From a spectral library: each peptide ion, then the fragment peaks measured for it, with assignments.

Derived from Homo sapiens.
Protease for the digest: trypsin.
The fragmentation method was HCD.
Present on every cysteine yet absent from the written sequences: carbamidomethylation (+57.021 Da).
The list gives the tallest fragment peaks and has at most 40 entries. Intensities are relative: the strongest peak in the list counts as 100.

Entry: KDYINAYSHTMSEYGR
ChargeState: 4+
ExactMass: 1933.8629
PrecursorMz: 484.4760
mz: [110.072,129.103,136.077,158.093,175.120,193.110,215.115,225.100,226.120,227.104,232.142,244.131,246.646,249.161,253.143,264.110,269.108,326.148,364.183,378.179,389.184,395.206,407.195,424.222,481.714,506.238,515.333,520.280,524.250,525.234,585.376,611.282,614.403,617.297,698.458,742.322,799.484,825.364,829.503,843.371]
relInt: [42,22,92,18,35,15,11,63,15,12,41,43,24,11,28,12,22,15,17,12,17,100,46,19,23,16,24,31,22,21,21,45,17,22,28,48,15,17,12,61]
label: ["Imm-H",null,"Imm-Y","y1-NH3+","y1+",null,"y2-NH3+","internal SH","b2-H2O+","b2-NH3+","y2+","b2+",null,null,null,null,null,"internal SHT",null,"y3-NH3+","b3-H2O+","y3+","b3+",null,"y8-H2O++","y4-H2O+",null,"b4+","y4+","y9-H2O++",null,"y5+",null,"b5-NH3+",null,"y6+",null,"y7-H2O+",null,"y7+"]
Certainty: confident, 99%

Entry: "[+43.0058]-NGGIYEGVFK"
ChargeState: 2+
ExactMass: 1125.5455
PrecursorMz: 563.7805
mz: [84.081,86.097,87.056,89.060,115.051,120.081,129.103,130.062,130.086,133.086,136.076,147.113,158.056,172.072,198.051,215.078,227.077,229.094,254.089,255.073,272.099,293.114,294.181,339.177,340.163,350.136,357.189,368.158,393.251,421.210,449.203,450.272,516.244,527.356,579.316,643.389,742.378,855.461,912.476,969.500]
relInt: [9,38,19,4,25,13,12,5,3,11,9,22,16,13,13,13,15,8,21,53,26,10,40,4,9,10,4,8,4,8,10,29,8,8,22,5,100,14,9,19]
label: ["Imm-K-NH3","Imm-L/I","Imm-N",null,"internal GG","Imm-F","y1-H2O+","a1+","y1-NH3+",null,"Imm-Y","y1+","b1+",null,"b2-NH3+","b2+",null,null,"b3-H2O+","b3-NH3+","b3+","internal YE","y2+",null,null,"internal YEG",null,"b4-NH3+","y3+",null,"internal YEGV","y4+",null,null,"y5+",null,"y6+","y7+","y8+","y9+"]
Certainty: confident, 99%